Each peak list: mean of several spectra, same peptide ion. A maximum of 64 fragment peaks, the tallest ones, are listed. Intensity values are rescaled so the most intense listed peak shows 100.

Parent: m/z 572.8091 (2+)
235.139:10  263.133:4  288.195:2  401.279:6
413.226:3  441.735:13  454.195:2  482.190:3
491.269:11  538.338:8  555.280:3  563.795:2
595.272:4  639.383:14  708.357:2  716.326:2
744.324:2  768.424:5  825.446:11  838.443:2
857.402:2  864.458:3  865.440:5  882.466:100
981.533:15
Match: YVGGETHIIR - high
Modifications: none
Formula: C51H81N15O15
Monoisotopic mass: 1143.6037 Da
Residues the ladder does not order: I9-R10
Peak labels: 882.466 y8, 981.533 y9, 639.383 y5, 441.735 y8++, 491.269 y9++, 825.446 y7, 235.139 a2, 538.338 y4, 401.279 y3, 865.440 y8-NH3, 768.424 y6, 263.133 b2, 413.226 y7++, 864.458 y8-H2O, 288.195 y2, 857.402 b8, 744.324 b7, 563.795 precursor-H2O++, 716.326 a7

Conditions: The material is from Zea mays. Peptides were fragmented with CID.